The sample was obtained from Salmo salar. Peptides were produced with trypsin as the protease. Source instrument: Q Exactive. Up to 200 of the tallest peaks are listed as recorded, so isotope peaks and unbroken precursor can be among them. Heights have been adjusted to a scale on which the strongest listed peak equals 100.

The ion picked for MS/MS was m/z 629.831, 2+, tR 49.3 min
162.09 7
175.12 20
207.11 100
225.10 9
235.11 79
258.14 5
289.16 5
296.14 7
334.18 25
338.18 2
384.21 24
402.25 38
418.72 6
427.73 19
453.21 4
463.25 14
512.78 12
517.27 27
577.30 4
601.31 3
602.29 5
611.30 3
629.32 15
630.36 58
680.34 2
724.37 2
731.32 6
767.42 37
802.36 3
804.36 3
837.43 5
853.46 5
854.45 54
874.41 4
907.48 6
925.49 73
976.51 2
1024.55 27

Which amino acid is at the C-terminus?
Arginine, R.

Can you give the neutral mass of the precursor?
Evaluating 2 × (m/z − 1.00728) gives 1257.647 Da.

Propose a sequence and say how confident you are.
SFVASHLDNIR
Match confidence: 99%
Other candidates: -

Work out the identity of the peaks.
175.12 -> y_1 | 402.25 -> y_3 | 517.27 -> y_4 | 767.42 -> y_6 | 384.21 -> y_6 2+ | 854.45 -> y_7 | 427.73 -> y_7 2+ | 925.49 -> y_8 | 463.25 -> y_8 2+ | 1024.55 -> y_9 | 512.78 -> y_9 2+ | 235.11 -> b_2 | 334.18 -> b_3 | 418.72 -> y_7-H2O 2+ | 907.48 -> y_8-H2O | 611.30 -> b_6-H2O | 724.37 -> b_7-H2O | 207.11 -> a_2 | 225.10 -> internal SH | 258.14 -> internal VAS | 296.14 -> internal ASH | 338.18 -> internal SHL | 453.21 -> internal SHLD

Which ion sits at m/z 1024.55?
For m/z 1024.55, the assignment is y_9: the last 9 residues (VASHLDNIR), charge 1+.

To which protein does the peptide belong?
Apolipoprotein B-100 (apoba, A0A1S3SQ44), residues 578 to 588.

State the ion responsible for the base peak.
The signal at m/z 207.11 corresponds to a_2, namely the first 2 residues (SF), charge 1+, minus CO.